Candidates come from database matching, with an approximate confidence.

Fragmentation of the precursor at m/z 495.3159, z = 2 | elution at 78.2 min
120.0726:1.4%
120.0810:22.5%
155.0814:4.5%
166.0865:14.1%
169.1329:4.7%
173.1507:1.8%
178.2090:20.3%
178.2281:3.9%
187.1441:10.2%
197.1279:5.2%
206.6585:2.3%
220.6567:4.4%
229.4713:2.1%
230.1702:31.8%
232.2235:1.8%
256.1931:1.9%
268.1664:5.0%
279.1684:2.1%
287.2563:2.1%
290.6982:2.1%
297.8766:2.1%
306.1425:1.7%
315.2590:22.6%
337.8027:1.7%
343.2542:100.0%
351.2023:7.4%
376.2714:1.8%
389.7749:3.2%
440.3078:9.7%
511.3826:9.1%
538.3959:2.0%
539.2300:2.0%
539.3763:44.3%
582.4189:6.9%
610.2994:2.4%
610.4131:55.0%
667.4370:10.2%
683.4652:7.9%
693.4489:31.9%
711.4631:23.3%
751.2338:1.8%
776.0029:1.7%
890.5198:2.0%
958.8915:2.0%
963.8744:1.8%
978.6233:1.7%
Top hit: (+229.16)-LPVATIF
Conf.: confident, 98%
Alternative assignments: -
Molecular formula: C46[13C]4H81N8[15N]O11
Calculated monoisotopic mass: 988.6160 Da
Share of listed intensity explained: 79%
Bond coverage: 6 of 6
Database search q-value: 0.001
Organism: Mus musculus
Measured neutral mass: 988.617 Da
Residues the ladder does not order: none
Peak annotations: F immonium = 120.0810, y_1 = 166.0865, internal-PV-CO = 169.1329, internal-PV = 197.1279, intact tag = 230.1702, internal-PVA = 268.1664, y_2 = 279.1684, a_1 = 315.2590, b_1 = 343.2542, b_2 = 440.3078, a_3 = 511.3826, b_3 = 539.3763, a_4 = 582.4189, b_4 = 610.4131, a_5 = 683.4652, b_5-H2O = 693.4489, b_5 = 711.4631

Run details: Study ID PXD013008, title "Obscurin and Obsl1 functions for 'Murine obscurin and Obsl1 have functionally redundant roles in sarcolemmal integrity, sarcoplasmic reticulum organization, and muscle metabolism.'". Taxon: Mus musculus. Conditions of this sample: run type: fraction series; material: soleus muscle. Digestion of the proteins employed trypsin. Peptides were fragmented with HCD and the spectra were recorded on LTQ Orbitrap Elite.